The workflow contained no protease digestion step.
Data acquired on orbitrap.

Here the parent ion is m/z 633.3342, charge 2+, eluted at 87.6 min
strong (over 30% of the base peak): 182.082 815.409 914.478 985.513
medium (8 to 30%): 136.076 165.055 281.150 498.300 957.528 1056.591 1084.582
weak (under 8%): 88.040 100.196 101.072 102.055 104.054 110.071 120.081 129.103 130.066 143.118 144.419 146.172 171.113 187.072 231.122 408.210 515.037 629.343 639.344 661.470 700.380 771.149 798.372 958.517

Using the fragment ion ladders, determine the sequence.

In neutral form, the 2+ precursor at m/z 633.3342 has a mass of 1264.654 Da.

The b ions, taken from the N-terminus, build up from a proton (1.007):
b(n) 498.300: +497.293 = a gap, left open
b(n) 629.343: +131.043 = M
b(n) 700.380: +71.037 = A
b(n) 815.409: +115.029 = D
b(n) 914.478: +99.069 = V
b(n) 985.513: +71.035 = A
b(n) 1084.582: +99.069 = V
End of the b ladder to MH+ - H2O: 163.07 = Y

Reading, N- to C-terminus: <497.293>MADVAVY (unresolved stretches are given as masses).

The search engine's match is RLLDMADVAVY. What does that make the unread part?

497.293: RLLD, 497.296 by calculation
Its calculated mass is 1264.649 Da, and the precursor gives 1264.654.

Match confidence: 99%
Peak identities: {"88.04": "D immonium", "104.05": "M immonium", "136.08": "Y immonium", "143.12": "int(VA-CO)", "171.11": "int(VA)", "182.08": "y1", "187.07": "int(AD)", "281.15": "y2", "408.21": "b7++", "498.30": "b4", "629.34": "b5", "700.38": "b6", "798.37": "b7-NH3", "815.41": "b7", "914.48": "b8", "985.51": "b9", "1056.59": "a10", "1084.58": "b10"}